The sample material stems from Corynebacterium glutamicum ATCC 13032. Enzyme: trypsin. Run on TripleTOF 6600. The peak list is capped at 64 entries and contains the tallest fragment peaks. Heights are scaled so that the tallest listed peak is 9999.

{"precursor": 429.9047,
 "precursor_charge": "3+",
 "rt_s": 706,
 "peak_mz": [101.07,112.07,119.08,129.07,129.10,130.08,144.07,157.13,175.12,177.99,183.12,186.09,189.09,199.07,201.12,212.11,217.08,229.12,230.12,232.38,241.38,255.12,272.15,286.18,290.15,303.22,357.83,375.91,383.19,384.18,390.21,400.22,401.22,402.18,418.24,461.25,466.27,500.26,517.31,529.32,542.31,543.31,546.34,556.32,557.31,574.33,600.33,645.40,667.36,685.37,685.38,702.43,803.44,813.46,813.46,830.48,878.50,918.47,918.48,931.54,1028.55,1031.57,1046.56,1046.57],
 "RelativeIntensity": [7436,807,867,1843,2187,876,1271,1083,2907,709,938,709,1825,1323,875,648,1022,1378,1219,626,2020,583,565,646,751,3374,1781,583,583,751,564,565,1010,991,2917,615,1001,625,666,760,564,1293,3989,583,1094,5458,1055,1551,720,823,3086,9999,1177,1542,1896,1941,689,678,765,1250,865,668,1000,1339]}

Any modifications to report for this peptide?
No, nothing to report.

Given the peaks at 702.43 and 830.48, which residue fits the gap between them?
The distance between the peaks is 128.05, which fits the residue mass of glutamine (Q), 128.06.

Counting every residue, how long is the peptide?
It has 12 residues.

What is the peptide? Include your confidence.
1. GALDTQGVKDRK (prob. 0.99)

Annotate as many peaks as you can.
  303.22 y2
  418.24 y3
  546.34 y4
  645.40 y5
  702.43 y6
  830.48 y7
  931.54 y8
  466.27 y8^2+
  1046.56 y9
  129.07 b2
  129.10 y1-18
  286.18 y2-17
  400.22 y3-18
  401.22 y3-17
  529.32 y4-17
  813.46 y7-17
  1028.55 y9-18
  101.07 a2
  189.09 int. DT-28
  199.07 int. DT-18
  201.12 int. LD-28
  217.08 int. DT
  229.12 int. LD

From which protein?
Small ribosomal subunit protein uS12 (rpsL, Q8NT21), residues 100 to 111.

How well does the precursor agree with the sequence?
Expected m/z 429.9054; deviation -1.5 ppm.